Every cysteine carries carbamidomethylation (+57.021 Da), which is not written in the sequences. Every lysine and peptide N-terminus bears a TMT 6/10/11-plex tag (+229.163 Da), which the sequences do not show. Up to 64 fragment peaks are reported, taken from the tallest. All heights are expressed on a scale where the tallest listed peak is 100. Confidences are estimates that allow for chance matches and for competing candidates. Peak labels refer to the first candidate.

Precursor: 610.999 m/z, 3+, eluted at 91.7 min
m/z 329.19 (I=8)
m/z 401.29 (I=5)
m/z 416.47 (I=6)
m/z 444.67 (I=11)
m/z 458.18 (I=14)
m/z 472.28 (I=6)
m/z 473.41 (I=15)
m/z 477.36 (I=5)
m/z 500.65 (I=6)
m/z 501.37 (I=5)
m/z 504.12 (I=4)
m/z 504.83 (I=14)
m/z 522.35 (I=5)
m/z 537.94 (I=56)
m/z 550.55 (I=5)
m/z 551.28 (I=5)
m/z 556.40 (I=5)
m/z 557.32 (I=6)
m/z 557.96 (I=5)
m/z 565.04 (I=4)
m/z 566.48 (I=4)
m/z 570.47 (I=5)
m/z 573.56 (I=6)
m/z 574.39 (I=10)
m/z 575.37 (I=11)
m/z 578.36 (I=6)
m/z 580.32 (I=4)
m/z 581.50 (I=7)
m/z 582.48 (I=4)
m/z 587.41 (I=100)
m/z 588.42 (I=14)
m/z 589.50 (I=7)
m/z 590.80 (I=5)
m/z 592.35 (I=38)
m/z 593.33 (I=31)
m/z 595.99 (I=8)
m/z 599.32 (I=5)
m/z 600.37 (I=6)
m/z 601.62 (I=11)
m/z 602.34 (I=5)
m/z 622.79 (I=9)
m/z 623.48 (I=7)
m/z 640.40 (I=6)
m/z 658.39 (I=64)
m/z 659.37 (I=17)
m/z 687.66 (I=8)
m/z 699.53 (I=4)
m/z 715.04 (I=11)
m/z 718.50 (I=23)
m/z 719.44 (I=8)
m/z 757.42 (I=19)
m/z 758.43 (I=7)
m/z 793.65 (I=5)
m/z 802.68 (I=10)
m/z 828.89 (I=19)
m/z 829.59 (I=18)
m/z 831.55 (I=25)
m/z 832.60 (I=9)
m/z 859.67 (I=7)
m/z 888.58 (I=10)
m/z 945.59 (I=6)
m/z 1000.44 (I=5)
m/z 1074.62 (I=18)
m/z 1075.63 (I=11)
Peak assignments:
587.41: y5 or b9²⁺
658.39: y6
537.94: b8²⁺
831.55: b5
718.50: b4
757.42: y7
828.89: b14²⁺
1074.62: b8
659.37: y6 iso1
473.41: b7²⁺
458.18: y4
1075.63: b8 iso1
888.58: b6
832.60: b5 iso1
622.79: b10²⁺
329.19: y3
687.66: b11²⁺
719.44: b4 iso1
758.43: y7 iso1
945.59: b7
557.32: y11²⁺
472.28: y9²⁺
640.40: y6-H2O
1000.44: y10
Candidates:
#1 VLFEIGGEVAEET[Dehydrated]AR [45%]
#2 VLFEIGGEVAEE[Dehydrated]TAR [35%]
Protein match: Large ribosomal subunit protein uL16 (rplP, Q31L14) | Residues: 102-116

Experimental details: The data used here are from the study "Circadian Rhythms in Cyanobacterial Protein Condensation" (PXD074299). The sample originates from Synechococcus elongatus PCC 7942 = FACHB-805. Recorded for this sample: strain: PCC 7942; time: dawn; extract: insoluble pellet fraction. Digest: trypsin. Data were collected with CID fragmentation on Orbitrap Fusion Lumos. The fragment scans are low resolution (about ±0.5 m/z).